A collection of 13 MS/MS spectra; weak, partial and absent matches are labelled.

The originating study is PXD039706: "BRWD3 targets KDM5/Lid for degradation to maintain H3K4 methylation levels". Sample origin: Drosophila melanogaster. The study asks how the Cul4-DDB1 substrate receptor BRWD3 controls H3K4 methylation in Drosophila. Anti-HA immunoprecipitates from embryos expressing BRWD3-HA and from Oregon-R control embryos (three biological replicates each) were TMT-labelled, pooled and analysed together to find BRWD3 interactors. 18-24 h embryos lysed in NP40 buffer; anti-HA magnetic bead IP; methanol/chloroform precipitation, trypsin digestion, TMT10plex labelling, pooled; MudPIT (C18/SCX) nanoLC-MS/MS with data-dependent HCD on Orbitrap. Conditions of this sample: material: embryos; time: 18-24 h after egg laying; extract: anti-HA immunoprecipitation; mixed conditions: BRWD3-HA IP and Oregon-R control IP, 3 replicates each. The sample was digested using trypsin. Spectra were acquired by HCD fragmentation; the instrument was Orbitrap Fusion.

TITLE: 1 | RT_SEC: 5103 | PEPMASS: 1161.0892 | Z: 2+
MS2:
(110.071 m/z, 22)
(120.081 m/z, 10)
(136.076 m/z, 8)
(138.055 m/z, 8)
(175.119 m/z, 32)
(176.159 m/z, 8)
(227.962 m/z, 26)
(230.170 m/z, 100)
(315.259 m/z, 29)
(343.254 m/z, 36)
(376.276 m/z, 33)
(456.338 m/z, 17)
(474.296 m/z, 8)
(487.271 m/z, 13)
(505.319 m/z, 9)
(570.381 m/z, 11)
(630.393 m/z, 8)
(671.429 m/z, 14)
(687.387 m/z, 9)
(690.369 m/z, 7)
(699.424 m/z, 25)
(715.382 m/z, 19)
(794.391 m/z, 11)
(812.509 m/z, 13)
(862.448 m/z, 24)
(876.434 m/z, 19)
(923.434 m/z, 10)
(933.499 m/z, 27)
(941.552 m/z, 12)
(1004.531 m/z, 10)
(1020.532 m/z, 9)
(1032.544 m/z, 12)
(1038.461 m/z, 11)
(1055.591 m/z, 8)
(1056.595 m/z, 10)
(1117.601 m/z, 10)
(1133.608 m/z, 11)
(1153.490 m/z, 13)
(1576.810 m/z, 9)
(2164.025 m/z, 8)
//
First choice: [TMT6plex]-ILNELENIDDEC[Carbamidomethyl]EEK[TMT6plex] 90%
Mods: a TMT 6/10/11-plex tag on the N-terminus, carbamidomethylation on C12 and a TMT 6/10/11-plex tag on K15; Calculated mass: 2320.1510 Da; Neutral mass: 2320.164 Da
Assigned peaks: 376.276 = y1+, 505.319 = y2+, 794.391 = y4+, 923.434 = y5+, 1038.461 = y6+, 1153.490 = y7+, 343.254 = b1+, 456.338 = b2+, 570.381 = b3+, 699.424 = b4+, 812.509 = b5+, 941.552 = b6+, 1055.591 = b7+, 315.259 = a1+, 671.429 = a4+, 230.170 = tag ion, 1056.595 = b7+ iso1

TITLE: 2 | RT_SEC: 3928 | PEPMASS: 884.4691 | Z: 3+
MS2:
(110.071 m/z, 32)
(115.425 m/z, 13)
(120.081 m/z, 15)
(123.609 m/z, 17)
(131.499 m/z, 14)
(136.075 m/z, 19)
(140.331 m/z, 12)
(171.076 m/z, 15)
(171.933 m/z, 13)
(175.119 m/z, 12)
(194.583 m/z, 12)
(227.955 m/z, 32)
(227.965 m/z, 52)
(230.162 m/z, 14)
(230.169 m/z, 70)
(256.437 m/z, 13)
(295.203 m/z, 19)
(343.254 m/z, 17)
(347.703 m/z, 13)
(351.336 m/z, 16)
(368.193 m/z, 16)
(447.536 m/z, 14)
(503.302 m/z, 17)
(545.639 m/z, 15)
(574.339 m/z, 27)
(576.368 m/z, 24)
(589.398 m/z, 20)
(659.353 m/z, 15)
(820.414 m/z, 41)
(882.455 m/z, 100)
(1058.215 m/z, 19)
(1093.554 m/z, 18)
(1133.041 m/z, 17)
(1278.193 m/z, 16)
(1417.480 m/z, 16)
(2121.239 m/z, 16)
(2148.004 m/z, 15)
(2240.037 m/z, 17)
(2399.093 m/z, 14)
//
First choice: [TMT6plex]-LNFYDPNLQSQQNVGDGK[TMT6plex]R 90%
Mods: a TMT 6/10/11-plex tag on the N-terminus and a TMT 6/10/11-plex tag on K18; Calculated mass: 2650.3869 Da; Neutral mass: 2650.385 Da
Assigned peaks: 175.119 = y1+, 589.398 = y3+, 295.203 = y3++, 659.353 = y10++, 343.254 = b1+, 882.455 = b5+, 1093.554 = b7+, 576.368 = a3+, 120.081 = imm. F, 136.075 = imm. Y, 230.169 = tag ion

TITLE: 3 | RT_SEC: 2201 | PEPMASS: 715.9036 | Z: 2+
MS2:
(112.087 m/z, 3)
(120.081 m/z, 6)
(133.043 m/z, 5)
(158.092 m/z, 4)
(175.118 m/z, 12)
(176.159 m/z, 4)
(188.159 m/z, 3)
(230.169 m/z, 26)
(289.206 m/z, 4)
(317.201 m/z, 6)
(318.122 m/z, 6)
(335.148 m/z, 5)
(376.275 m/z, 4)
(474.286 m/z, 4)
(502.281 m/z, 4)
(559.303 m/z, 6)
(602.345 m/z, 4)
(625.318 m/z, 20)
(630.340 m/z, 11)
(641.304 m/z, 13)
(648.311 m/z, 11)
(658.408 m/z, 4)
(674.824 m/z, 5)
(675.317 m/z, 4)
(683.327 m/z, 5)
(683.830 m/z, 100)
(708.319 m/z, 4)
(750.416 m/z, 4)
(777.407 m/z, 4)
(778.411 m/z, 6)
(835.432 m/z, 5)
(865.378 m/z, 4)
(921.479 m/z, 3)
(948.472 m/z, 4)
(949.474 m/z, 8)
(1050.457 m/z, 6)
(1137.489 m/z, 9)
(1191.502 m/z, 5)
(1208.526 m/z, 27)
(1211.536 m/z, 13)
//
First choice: [TMT6plex]-VQDNSPGQK[TMT6plex] 70%
Neutral mass: 1429.793 Da
Assigned peaks: 376.275 = y1+, 658.408 = y4+, 230.169 = tag ion

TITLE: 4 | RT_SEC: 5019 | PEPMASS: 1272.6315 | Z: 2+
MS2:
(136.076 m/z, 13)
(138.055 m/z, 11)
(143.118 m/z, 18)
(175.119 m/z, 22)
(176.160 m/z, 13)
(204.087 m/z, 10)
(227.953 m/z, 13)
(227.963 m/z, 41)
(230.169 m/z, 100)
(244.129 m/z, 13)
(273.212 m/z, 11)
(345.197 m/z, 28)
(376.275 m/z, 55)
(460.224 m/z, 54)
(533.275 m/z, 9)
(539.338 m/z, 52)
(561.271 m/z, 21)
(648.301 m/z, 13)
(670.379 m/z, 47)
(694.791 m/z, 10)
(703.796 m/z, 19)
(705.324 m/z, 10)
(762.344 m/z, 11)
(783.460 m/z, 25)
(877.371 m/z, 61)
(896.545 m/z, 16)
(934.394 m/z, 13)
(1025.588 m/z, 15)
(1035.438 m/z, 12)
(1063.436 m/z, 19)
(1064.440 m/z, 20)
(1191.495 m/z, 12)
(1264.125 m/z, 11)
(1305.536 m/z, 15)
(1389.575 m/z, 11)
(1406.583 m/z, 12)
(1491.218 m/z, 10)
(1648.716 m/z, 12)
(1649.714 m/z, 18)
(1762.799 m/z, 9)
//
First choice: [TMT6plex]-DDTSGGDGEQNTLEILMYK[TMT6plex] 99%
Mods: a TMT 6/10/11-plex tag on the N-terminus and a TMT 6/10/11-plex tag on K19; Calculated mass: 2543.2467 Da; Neutral mass: 2543.248 Da
Assigned peaks: 376.275 = y1+, 539.338 = y2+, 670.379 = y3+, 783.460 = y4+, 896.545 = y5+, 1025.588 = y6+, 345.197 = b1+, 460.224 = b2+, 561.271 = b3+, 648.301 = b4+, 705.324 = b5+, 762.344 = b6+, 877.371 = b7+, 934.394 = b8+, 1063.436 = b9+, 1191.495 = b10+, 1305.536 = b11+, 1406.583 = b12+, 1648.716 = b14+, 533.275 = a3+, 1035.438 = a9+, 1264.125 = precursor-NH3++, 136.076 = imm. Y, 230.169 = tag ion, 1064.440 = b9+ iso1, 1649.714 = b14+ iso1

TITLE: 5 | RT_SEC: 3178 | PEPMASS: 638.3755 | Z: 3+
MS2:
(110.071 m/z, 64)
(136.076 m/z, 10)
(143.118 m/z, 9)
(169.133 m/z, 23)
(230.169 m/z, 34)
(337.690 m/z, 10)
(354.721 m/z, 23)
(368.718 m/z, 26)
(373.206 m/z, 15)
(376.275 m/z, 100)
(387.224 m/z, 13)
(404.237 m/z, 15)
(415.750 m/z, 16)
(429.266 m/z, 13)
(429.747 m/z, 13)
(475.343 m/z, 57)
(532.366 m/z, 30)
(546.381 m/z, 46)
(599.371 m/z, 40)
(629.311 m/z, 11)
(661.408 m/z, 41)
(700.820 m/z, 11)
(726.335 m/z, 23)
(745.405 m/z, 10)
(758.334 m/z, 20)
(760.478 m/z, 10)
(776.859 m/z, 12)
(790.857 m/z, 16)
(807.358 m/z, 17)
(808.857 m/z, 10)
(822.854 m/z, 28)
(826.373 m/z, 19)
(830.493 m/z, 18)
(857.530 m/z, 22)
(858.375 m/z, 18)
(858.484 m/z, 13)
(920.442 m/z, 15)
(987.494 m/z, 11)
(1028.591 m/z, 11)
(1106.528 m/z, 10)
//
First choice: [TMT6plex]-REETIPTPVEGVK[TMT6plex] 99%
Mods: a TMT 6/10/11-plex tag on the N-terminus and a TMT 6/10/11-plex tag on K13; Calculated mass: 1912.1035 Da; Neutral mass: 1912.105 Da
Assigned peaks: 376.275 = y1+, 475.343 = y2+, 532.366 = y3+, 661.408 = y4+, 760.478 = y5+, 857.530 = y6+, 429.266 = y6++, 745.405 = b4+, 373.206 = b4++, 858.484 = b5+, 429.747 = b5++, 830.493 = a5+, 230.169 = tag ion

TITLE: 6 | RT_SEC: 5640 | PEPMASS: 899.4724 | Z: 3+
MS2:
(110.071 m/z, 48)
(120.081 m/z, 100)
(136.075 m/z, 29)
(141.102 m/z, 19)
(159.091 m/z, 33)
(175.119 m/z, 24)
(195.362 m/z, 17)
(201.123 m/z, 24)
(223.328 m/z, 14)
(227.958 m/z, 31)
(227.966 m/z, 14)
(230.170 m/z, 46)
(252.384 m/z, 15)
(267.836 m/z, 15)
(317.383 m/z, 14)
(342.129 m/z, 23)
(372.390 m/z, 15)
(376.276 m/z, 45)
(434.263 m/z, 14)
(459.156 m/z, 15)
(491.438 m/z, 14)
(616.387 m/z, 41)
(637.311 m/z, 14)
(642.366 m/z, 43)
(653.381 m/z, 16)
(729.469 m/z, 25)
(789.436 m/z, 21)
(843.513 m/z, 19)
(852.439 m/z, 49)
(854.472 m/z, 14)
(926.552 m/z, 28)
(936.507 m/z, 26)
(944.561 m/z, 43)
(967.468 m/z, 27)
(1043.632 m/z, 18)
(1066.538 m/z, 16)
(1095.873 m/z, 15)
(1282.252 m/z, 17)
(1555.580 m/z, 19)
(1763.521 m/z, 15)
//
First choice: [TMT6plex]-VISSLGGTVEDTELVDGLVFTC[Carbamidomethyl]R 90%
Mods: a TMT 6/10/11-plex tag on the N-terminus and carbamidomethylation on C22; Calculated mass: 2695.3941 Da; Neutral mass: 2695.395 Da
Assigned peaks: 175.119 = y1+, 852.439 = y7+, 967.468 = y8+, 1066.538 = y9+, 616.387 = b4+, 729.469 = b5+, 843.513 = b7+, 944.561 = b8+, 1043.632 = b9+, 926.552 = b8-H2O+, 120.081 = imm. F, 230.170 = tag ion

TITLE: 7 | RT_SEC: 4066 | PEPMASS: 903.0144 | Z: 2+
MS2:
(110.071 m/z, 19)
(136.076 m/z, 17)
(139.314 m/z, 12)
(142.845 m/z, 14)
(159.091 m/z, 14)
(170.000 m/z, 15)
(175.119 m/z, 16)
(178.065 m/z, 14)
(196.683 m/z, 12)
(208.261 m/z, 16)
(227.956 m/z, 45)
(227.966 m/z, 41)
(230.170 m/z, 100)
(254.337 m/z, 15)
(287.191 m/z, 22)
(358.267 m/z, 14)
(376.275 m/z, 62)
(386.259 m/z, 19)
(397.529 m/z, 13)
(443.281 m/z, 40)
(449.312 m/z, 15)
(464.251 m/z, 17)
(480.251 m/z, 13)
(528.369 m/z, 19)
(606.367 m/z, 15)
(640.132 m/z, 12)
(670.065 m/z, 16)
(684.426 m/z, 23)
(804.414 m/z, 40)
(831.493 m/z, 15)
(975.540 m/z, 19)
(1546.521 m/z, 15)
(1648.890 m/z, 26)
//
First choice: [TMT6plex]-GVGIQFGPDVTEK[TMT6plex] 99%
Mods: a TMT 6/10/11-plex tag on the N-terminus and a TMT 6/10/11-plex tag on K13; Calculated mass: 1804.0136 Da; Neutral mass: 1804.014 Da
Assigned peaks: 376.275 = y1+, 606.367 = y3+, 287.191 = b1+, 386.259 = b2+, 443.281 = b3+, 684.426 = b5+, 831.493 = b6+, 358.267 = a2+, 230.170 = tag ion

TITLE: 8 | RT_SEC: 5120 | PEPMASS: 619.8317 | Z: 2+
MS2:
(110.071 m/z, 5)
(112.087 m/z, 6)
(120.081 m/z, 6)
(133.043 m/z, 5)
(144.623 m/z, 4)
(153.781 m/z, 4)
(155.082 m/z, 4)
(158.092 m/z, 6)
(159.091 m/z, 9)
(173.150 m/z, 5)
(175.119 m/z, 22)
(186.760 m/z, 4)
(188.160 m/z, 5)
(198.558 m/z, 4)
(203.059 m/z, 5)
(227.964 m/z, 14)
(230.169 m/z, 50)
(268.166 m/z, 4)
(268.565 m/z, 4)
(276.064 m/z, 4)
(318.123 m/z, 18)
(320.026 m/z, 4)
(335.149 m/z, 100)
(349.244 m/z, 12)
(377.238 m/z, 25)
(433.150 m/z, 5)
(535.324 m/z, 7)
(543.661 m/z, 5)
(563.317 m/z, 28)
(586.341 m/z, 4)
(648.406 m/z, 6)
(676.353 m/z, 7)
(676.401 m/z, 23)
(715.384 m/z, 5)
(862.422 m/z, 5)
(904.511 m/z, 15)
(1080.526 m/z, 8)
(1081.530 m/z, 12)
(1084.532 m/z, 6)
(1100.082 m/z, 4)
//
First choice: [TMT6plex]-FWLIDC[Carbamidomethyl]R 99%
Mods: a TMT 6/10/11-plex tag on the N-terminus and carbamidomethylation on C6; Calculated mass: 1237.6481 Da; Neutral mass: 1237.649 Da
Assigned peaks: 175.119 = y1+, 335.149 = y2+, 862.422 = y6+, 377.238 = b1+, 563.317 = b2+, 676.401 = b3+, 904.511 = b5+, 158.092 = y1-NH3+, 318.123 = y2-NH3+, 433.150 = y3-NH3+, 349.244 = a1+, 535.324 = a2+, 648.406 = a3+, 276.064 = int DC[Carbamidomethyl], 112.087 = imm. R-NH3, 120.081 = imm. F, 133.043 = imm. C(cam), 159.091 = imm. W, 230.169 = tag ion

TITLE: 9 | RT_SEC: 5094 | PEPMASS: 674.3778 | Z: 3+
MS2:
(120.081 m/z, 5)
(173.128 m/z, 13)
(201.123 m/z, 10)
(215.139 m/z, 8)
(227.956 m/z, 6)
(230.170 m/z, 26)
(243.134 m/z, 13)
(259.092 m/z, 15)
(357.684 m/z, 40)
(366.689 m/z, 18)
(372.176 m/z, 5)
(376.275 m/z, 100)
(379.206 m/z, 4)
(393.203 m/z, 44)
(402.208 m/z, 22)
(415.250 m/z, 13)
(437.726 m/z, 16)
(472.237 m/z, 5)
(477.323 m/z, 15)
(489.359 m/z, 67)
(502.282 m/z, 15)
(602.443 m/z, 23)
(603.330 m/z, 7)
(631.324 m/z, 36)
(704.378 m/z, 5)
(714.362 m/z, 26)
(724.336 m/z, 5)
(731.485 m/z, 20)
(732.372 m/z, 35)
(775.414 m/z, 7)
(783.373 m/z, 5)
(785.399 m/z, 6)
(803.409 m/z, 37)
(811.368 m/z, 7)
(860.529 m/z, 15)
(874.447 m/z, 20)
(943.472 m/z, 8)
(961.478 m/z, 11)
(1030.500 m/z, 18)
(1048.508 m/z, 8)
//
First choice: [TMT6plex]-GGASETAASSLEELLK[TMT6plex] 99%
Mods: a TMT 6/10/11-plex tag on the N-terminus and a TMT 6/10/11-plex tag on K16; Calculated mass: 2020.1094 Da; Neutral mass: 2020.112 Da
Assigned peaks: 376.275 = y1+, 489.359 = y2+, 602.443 = y3+, 731.485 = y4+, 860.529 = y5+, 415.250 = b3+, 502.282 = b4+, 631.324 = b5+, 732.372 = b6+, 803.409 = b7+, 874.447 = b8+, 961.478 = b9+, 1048.508 = b10+, 714.362 = b6-H2O+, 785.399 = b7-H2O+, 943.472 = b9-H2O+, 1030.500 = b10-H2O+, 603.330 = a5+, 704.378 = a6+, 775.414 = a7+, 173.128 = int SL-CO, 201.123 = int SL, 215.139 = int LE-CO, 243.134 = int LE, 259.092 = int EE, 372.176 = int LEE, 230.170 = tag ion

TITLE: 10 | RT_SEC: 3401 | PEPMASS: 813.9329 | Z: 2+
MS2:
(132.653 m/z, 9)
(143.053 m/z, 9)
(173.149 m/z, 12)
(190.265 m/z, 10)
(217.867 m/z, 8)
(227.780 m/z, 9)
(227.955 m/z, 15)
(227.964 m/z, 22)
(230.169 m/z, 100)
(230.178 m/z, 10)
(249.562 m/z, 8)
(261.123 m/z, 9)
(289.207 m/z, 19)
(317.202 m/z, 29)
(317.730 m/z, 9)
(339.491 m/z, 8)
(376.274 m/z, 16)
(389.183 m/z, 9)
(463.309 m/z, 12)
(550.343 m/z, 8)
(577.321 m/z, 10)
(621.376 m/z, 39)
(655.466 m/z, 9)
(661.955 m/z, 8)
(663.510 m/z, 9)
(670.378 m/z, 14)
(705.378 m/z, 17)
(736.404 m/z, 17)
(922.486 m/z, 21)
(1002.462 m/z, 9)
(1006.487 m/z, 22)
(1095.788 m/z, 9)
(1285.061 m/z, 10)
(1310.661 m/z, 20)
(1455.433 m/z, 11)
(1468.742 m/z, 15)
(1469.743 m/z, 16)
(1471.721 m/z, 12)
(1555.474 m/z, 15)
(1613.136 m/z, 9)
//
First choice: [TMT6plex]-SPYQWDASSK[TMT6plex] 99%
Mods: a TMT 6/10/11-plex tag on the N-terminus and a TMT 6/10/11-plex tag on K10; Calculated mass: 1625.8455 Da; Neutral mass: 1625.851 Da
Assigned peaks: 376.274 = y1+, 463.309 = y2+, 550.343 = y3+, 621.376 = y4+, 736.404 = y5+, 922.486 = y6+, 1310.661 = y9+, 317.202 = b1+, 577.321 = b3+, 705.378 = b4+, 1006.487 = b6+, 289.207 = a1+, 389.183 = int PYQ, 230.169 = tag ion

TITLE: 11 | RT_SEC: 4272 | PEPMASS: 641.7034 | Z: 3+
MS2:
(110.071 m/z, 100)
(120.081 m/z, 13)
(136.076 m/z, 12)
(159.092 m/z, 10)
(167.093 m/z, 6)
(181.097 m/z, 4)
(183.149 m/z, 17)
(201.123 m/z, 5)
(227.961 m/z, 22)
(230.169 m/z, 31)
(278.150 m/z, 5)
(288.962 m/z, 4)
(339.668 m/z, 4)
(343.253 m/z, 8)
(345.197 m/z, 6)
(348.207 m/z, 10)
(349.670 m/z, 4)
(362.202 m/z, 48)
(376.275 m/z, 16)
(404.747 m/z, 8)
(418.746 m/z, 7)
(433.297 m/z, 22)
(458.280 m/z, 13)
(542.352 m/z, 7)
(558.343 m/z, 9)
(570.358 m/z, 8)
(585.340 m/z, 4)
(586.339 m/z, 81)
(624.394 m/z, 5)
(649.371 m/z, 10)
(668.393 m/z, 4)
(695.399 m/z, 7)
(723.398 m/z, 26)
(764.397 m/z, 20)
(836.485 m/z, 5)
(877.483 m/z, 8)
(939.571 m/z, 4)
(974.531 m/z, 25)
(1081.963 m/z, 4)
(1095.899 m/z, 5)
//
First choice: [TMT6plex]-DLQHLLPIDSEGK[TMT6plex] 99%
Mods: a TMT 6/10/11-plex tag on the N-terminus and a TMT 6/10/11-plex tag on K13; Calculated mass: 1922.0879 Da; Neutral mass: 1922.088 Da
Assigned peaks: 376.275 = y1+, 433.297 = y2+, 649.371 = y4+, 764.397 = y5+, 877.483 = y6+, 974.531 = y7+, 345.197 = b1+, 458.280 = b2+, 586.339 = b3+, 723.398 = b4+, 362.202 = b4++, 836.485 = b5+, 418.746 = b5++, 558.343 = a3+, 695.399 = a4+, 110.071 = imm. H, 230.169 = tag ion

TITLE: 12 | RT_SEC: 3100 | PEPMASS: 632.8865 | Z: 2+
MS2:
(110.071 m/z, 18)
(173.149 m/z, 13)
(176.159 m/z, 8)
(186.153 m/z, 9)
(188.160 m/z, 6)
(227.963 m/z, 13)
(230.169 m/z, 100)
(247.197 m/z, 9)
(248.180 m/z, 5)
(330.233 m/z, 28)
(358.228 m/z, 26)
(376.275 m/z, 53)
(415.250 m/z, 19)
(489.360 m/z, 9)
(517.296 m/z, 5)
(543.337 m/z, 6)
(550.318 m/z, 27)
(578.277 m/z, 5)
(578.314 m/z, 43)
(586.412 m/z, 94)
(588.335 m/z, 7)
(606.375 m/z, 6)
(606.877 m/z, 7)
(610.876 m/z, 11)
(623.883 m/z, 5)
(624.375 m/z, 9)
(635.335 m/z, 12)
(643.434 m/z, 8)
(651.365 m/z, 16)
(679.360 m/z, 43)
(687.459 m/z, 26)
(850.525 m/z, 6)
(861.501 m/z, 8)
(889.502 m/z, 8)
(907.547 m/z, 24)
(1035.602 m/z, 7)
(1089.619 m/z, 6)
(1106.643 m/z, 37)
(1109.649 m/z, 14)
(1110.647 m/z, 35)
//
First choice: [TMT6plex]-QGYTPLK[TMT6plex] 99%
Mods: a TMT 6/10/11-plex tag on the N-terminus and a TMT 6/10/11-plex tag on K7; Calculated mass: 1263.7593 Da; Neutral mass: 1263.758 Da
Assigned peaks: 376.275 = y1+, 489.360 = y2+, 586.412 = y3+, 687.459 = y4+, 850.525 = y5+, 907.547 = y6+, 358.228 = b1+, 415.250 = b2+, 578.314 = b3+, 679.360 = b4+, 889.502 = b6+, 330.233 = a1+, 550.318 = a3+, 651.365 = a4+, 861.501 = a6+, 623.883 = precursor-H2O++, 624.375 = precursor-NH3++, 230.169 = tag ion

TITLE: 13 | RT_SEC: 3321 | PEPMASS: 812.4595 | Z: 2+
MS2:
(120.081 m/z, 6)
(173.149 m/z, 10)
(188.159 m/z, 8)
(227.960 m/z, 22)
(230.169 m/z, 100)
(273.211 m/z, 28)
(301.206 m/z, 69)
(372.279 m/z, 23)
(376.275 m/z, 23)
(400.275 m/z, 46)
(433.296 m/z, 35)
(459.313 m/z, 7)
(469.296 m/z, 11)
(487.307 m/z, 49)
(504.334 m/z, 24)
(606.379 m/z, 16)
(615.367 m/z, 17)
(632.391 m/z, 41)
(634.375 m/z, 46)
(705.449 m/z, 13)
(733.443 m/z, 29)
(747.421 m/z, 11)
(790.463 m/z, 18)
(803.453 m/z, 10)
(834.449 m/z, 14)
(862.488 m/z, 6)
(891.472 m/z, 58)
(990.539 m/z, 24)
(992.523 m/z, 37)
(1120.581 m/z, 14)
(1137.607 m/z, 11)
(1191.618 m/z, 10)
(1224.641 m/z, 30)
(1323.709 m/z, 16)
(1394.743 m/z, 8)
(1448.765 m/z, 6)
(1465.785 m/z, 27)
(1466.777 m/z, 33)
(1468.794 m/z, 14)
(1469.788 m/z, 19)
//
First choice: [TMT6plex]-AVSFVGSDQAGK[TMT6plex] 99%
Mods: a TMT 6/10/11-plex tag on the N-terminus and a TMT 6/10/11-plex tag on K12; Calculated mass: 1622.9034 Da; Neutral mass: 1622.904 Da
Assigned peaks: 376.275 = y1+, 433.296 = y2+, 504.334 = y3+, 632.391 = y4+, 747.421 = y5+, 834.449 = y6+, 891.472 = y7+, 990.539 = y8+, 1137.607 = y9+, 1224.641 = y10+, 1323.709 = y11+, 301.206 = b1+, 400.275 = b2+, 487.307 = b3+, 634.375 = b4+, 733.443 = b5+, 790.463 = b6+, 992.523 = b8+, 1120.581 = b9+, 1191.618 = b10+, 615.367 = y4-NH3+, 469.296 = b3-H2O+, 273.211 = a1+, 372.279 = a2+, 459.313 = a3+, 606.379 = a4+, 705.449 = a5+, 803.453 = precursor-H2O++, 120.081 = imm. F, 230.169 = tag ion